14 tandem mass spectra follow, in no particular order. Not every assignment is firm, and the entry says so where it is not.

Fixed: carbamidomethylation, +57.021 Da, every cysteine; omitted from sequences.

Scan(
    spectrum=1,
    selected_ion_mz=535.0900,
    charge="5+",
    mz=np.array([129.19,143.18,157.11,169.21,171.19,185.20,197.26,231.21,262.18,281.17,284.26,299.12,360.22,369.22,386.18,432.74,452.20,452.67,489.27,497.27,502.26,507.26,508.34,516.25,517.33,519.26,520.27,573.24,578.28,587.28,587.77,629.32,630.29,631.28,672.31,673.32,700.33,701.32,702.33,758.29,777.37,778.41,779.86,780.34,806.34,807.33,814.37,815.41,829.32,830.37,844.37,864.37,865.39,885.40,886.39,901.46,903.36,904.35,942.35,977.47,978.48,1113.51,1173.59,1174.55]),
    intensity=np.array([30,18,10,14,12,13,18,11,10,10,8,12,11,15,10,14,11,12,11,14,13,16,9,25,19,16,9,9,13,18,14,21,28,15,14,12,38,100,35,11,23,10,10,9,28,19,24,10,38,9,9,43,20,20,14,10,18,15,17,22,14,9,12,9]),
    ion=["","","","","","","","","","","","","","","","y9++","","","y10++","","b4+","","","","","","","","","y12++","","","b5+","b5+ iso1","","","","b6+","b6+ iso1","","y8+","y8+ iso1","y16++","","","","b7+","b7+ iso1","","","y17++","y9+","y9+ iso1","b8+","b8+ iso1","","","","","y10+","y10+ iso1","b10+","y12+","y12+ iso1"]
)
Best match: KPEFQAIAVEPSNSPVLSGGKPGPHK
Chance of being right: 99%
Competing matches: none

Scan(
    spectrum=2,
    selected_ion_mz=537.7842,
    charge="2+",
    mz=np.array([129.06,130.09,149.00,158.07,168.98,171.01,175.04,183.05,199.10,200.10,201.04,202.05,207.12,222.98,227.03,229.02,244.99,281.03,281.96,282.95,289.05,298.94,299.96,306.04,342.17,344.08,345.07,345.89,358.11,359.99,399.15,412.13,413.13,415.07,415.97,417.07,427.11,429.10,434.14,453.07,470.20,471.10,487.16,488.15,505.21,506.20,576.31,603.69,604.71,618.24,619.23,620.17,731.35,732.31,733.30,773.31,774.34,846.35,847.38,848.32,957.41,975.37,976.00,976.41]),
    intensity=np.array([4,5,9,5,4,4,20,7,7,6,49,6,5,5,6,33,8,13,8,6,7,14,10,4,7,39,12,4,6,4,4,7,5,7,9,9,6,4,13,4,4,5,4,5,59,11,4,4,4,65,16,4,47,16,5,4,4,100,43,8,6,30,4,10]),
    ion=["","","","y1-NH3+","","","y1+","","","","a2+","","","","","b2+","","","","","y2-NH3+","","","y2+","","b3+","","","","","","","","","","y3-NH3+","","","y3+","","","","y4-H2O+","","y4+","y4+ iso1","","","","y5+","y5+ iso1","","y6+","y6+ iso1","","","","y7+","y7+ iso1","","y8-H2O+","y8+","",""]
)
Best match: VEDLLAQMR
Chance of being right: 99%
Competing matches: none

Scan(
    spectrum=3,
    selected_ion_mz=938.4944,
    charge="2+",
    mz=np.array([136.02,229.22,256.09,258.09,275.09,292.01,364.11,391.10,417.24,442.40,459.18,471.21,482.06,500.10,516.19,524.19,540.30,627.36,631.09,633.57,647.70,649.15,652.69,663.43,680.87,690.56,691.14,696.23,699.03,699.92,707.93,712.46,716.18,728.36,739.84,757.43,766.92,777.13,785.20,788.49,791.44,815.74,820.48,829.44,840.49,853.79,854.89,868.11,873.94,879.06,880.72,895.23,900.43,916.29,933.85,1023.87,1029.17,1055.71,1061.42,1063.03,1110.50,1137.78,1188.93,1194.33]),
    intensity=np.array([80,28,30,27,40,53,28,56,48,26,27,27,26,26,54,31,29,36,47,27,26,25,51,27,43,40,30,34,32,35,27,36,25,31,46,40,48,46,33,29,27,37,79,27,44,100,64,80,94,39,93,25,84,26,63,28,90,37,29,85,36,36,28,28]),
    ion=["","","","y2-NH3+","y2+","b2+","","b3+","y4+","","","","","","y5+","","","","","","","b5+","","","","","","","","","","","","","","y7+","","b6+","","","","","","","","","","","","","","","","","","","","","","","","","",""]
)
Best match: YQVEEQIQTLQVAAQK
Chance of being right: 99%
Competing matches: none

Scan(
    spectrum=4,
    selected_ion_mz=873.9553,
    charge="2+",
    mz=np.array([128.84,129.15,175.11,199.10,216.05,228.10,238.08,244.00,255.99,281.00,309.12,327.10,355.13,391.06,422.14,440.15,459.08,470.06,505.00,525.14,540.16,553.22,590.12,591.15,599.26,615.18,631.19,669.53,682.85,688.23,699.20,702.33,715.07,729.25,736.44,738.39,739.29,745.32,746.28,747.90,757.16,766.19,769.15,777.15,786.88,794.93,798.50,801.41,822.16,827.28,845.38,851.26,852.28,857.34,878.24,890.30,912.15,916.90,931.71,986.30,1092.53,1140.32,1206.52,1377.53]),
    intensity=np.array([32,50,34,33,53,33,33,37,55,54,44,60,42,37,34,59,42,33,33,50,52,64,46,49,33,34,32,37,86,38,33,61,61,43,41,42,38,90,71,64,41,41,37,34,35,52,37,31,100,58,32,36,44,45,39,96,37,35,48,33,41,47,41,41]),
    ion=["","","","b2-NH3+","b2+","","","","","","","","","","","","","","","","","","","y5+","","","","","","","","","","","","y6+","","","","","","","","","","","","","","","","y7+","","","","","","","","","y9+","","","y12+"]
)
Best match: TNPGTALLQLFNENKS
Chance of being right: 90%
Competing matches: none

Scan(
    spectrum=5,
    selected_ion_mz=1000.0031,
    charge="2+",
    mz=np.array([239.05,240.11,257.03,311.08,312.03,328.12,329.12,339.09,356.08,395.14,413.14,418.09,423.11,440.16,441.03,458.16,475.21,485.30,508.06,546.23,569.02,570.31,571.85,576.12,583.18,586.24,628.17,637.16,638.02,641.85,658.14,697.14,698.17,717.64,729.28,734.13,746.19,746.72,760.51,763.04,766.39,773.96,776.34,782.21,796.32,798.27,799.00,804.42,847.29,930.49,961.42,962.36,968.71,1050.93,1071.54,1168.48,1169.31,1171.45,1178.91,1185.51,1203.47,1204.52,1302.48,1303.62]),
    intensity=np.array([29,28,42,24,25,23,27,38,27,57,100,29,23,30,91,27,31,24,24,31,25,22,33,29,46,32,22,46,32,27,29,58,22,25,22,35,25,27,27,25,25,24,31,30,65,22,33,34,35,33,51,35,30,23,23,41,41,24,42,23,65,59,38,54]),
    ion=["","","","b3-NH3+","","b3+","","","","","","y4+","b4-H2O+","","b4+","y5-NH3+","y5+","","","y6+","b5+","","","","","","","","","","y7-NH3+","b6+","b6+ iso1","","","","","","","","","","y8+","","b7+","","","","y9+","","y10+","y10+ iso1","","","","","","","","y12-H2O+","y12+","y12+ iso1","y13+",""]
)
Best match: (pyro)-QDTIQQVEINATEAGSLAK
Chance of being right: 99%
Competing matches: none

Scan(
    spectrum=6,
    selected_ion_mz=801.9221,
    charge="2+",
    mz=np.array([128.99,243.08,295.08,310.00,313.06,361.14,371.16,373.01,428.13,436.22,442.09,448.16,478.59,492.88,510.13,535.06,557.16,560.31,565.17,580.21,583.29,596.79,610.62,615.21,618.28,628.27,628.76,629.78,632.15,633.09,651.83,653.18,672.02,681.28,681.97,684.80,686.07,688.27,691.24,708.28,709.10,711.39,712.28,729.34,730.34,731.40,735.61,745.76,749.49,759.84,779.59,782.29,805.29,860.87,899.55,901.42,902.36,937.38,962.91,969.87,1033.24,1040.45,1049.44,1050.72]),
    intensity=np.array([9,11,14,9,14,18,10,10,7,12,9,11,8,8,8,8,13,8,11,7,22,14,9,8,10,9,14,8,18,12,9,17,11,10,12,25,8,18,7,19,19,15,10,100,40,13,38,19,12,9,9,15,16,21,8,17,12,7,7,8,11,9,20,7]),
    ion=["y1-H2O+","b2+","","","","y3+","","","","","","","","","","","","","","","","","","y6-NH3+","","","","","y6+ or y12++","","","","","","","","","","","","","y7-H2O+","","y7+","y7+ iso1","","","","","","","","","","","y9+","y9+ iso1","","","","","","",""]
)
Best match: LEPSQFGDPGTLTLK
Chance of being right: 99%
Competing matches: none

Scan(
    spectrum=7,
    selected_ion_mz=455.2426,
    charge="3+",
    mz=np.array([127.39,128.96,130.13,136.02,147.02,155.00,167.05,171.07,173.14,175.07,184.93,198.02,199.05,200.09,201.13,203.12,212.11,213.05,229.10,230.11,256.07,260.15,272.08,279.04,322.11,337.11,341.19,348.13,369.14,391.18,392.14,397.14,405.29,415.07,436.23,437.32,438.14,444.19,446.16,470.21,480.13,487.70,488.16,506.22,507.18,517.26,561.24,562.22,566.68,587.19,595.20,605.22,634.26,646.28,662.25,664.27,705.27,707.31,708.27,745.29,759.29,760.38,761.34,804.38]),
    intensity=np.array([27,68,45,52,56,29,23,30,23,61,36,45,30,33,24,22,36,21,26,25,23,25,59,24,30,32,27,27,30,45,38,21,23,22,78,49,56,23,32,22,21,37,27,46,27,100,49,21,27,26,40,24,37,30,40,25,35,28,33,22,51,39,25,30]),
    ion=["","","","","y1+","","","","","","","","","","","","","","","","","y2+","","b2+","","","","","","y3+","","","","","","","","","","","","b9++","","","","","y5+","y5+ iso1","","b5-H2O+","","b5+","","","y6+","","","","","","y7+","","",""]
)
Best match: MM(ox)KPTPTGLMLK
Chance of being right: 60%
Competing matches: M(ox)MKPTPTGLMLK - 30%
Too few site-determining ions to place the modification firmly.

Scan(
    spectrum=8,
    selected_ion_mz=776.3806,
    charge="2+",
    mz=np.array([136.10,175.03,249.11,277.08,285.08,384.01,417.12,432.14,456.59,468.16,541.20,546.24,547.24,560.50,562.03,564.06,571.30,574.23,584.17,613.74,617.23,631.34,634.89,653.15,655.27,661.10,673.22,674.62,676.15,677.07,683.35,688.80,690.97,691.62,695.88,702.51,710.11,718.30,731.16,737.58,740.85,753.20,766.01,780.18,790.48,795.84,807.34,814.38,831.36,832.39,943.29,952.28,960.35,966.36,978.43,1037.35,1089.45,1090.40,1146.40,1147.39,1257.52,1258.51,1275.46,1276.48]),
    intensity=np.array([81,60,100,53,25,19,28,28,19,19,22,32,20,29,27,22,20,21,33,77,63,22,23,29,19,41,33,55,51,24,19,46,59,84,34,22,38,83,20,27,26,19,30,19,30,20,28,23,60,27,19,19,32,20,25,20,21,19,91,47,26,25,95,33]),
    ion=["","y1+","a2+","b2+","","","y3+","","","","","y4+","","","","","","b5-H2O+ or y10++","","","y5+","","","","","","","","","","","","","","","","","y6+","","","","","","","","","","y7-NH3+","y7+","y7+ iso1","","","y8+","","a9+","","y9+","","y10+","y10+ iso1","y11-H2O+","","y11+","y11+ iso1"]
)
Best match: YLEGEELTAEEIR
Chance of being right: 99%
Competing matches: none

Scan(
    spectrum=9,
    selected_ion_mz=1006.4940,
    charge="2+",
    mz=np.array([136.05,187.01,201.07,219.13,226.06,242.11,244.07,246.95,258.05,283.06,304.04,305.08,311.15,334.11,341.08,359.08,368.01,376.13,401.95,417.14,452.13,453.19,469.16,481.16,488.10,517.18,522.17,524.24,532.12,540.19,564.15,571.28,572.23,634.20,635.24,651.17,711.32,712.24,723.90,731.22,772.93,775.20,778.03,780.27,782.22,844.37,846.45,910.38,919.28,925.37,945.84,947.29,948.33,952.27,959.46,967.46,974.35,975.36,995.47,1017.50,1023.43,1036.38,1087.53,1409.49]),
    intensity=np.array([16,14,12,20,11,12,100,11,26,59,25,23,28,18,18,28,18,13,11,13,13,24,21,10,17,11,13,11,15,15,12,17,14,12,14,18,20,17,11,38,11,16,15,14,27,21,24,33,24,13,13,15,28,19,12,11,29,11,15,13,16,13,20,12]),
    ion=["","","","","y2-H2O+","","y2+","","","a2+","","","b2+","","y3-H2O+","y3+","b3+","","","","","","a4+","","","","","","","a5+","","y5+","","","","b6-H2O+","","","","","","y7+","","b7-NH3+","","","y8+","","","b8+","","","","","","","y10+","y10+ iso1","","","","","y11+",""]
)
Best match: YFGEATQQLGAAGM(ox)LVDPK
Chance of being right: 99%
Competing matches: none

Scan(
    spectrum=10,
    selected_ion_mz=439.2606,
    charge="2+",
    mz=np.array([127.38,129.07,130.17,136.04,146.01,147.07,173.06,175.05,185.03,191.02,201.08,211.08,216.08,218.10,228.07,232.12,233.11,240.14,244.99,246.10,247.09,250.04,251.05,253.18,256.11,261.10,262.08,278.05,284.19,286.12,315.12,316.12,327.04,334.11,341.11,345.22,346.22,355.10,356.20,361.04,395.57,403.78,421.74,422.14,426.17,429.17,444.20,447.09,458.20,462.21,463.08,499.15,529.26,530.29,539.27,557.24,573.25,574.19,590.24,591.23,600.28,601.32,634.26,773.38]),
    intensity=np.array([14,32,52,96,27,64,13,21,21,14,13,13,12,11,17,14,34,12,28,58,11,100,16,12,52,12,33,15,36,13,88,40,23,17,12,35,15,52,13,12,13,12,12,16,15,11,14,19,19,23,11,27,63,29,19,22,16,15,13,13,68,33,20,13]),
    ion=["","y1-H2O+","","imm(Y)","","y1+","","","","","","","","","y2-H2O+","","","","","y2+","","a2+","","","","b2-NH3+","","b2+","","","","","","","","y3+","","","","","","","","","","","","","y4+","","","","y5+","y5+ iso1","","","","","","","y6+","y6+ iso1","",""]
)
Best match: NYAAIVVK
Chance of being right: 99%
Competing matches: none

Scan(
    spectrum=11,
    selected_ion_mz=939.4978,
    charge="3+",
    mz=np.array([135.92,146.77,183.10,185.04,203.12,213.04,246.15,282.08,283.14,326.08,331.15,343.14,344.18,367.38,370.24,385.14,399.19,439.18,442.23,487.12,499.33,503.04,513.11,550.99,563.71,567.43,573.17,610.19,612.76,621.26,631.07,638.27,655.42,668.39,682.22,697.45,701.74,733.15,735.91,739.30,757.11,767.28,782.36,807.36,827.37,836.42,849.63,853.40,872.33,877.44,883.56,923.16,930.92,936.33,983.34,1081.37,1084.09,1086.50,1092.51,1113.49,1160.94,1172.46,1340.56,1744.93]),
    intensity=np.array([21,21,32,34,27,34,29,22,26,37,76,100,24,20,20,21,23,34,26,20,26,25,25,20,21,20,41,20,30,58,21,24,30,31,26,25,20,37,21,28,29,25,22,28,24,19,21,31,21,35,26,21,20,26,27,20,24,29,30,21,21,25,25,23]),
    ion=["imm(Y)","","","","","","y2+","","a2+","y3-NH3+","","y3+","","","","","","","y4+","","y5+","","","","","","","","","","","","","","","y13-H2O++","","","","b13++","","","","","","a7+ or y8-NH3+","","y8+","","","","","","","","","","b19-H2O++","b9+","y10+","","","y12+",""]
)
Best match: FYPILTEEVPSEAQVMEILQGVPVK
Chance of being right: 90%
Competing matches: none

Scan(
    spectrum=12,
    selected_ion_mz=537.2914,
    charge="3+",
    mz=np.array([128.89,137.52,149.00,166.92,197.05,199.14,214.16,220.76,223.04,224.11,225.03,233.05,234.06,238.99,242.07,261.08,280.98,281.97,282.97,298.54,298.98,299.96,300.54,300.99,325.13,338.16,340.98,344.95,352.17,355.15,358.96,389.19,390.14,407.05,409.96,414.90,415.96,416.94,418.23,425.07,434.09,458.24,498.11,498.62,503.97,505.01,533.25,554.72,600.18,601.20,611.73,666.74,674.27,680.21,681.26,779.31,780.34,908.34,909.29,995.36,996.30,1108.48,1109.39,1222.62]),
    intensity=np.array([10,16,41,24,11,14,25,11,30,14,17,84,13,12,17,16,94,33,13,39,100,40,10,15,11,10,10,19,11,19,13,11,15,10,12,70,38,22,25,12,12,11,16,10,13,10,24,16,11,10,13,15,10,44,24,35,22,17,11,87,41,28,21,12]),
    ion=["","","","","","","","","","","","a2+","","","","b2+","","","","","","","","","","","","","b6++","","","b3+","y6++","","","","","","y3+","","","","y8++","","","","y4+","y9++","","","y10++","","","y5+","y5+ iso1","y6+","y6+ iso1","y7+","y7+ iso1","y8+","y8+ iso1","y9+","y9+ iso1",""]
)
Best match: FIQLISEVFDRKD
Chance of being right: 99%
Competing matches: none

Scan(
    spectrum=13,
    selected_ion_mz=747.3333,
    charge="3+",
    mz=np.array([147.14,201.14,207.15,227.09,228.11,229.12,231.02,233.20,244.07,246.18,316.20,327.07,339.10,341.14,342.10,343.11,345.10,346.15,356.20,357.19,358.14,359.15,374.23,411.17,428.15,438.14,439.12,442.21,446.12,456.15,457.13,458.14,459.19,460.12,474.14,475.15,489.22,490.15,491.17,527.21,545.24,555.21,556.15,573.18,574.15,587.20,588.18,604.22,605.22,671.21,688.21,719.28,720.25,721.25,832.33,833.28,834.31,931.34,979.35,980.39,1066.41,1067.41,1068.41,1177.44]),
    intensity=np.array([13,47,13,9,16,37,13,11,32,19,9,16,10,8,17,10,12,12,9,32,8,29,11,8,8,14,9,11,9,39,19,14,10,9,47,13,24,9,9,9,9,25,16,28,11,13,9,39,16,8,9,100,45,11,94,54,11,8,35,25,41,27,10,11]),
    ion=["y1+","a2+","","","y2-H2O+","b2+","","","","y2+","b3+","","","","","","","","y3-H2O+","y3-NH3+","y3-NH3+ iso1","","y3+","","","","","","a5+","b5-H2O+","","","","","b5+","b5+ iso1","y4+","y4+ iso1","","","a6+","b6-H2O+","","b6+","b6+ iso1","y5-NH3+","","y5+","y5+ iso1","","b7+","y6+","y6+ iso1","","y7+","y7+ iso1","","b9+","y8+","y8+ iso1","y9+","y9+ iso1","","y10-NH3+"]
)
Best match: VESGTVDQDDQSFLDDDQVK
Chance of being right: 99%
Competing matches: none

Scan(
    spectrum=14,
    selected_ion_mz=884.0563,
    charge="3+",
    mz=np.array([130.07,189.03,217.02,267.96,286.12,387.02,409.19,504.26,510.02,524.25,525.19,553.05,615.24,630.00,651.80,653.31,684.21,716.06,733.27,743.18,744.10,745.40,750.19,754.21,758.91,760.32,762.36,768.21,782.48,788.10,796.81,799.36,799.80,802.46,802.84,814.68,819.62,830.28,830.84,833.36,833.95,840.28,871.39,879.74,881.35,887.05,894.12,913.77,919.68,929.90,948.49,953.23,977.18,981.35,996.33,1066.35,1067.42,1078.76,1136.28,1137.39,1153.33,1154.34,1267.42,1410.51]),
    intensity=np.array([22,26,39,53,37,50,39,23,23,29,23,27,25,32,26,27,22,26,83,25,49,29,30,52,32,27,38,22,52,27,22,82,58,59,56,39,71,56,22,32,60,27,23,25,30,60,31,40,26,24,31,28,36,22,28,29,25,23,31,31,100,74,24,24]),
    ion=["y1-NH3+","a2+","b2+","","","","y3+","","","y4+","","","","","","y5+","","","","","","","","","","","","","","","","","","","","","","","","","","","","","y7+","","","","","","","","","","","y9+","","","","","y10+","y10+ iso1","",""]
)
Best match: DTSTPSENSGFNFISANNNEDYVK
Chance of being right: 90%
Competing matches: none

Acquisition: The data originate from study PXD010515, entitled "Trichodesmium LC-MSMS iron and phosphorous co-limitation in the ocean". The specimen is from Trichodesmium erythraeum IMS101. The sample: strain: IMS101. Digestion of the proteins employed trypsin. Instrument for these spectra: Orbitrap Fusion. MS2 resolution: low (0.5 m/z tolerance).